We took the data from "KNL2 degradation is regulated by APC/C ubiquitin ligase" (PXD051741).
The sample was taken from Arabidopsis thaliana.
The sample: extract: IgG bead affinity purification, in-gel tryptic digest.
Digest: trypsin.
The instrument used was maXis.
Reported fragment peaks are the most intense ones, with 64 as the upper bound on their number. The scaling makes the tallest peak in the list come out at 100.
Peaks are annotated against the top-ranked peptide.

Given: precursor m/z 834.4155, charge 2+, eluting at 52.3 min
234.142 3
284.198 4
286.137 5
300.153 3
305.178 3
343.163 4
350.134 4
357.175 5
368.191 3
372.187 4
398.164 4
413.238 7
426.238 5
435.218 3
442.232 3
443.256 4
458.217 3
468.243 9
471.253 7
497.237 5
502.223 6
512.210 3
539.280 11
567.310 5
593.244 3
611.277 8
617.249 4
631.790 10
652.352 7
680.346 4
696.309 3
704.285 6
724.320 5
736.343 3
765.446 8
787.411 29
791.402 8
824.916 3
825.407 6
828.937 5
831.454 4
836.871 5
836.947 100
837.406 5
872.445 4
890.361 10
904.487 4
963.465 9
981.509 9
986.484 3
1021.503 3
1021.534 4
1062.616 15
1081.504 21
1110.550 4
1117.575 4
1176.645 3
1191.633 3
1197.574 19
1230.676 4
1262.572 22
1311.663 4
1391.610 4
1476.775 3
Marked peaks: 652.352: y6, 765.446: y7, 981.509: y9, 1110.550: y10, 1197.574: y11, 471.253: b5, 825.407: precursor-H2O++
Candidate peptides:
* VGSNLSESEIMGFVAK | 0.90
PTMs: none
Matched intensity: 12%
Bond coverage: 5 of 15
Measured neutral mass: 1666.816 Da
Stretches of unproven order: V1-L5, S8-E9, M11-K16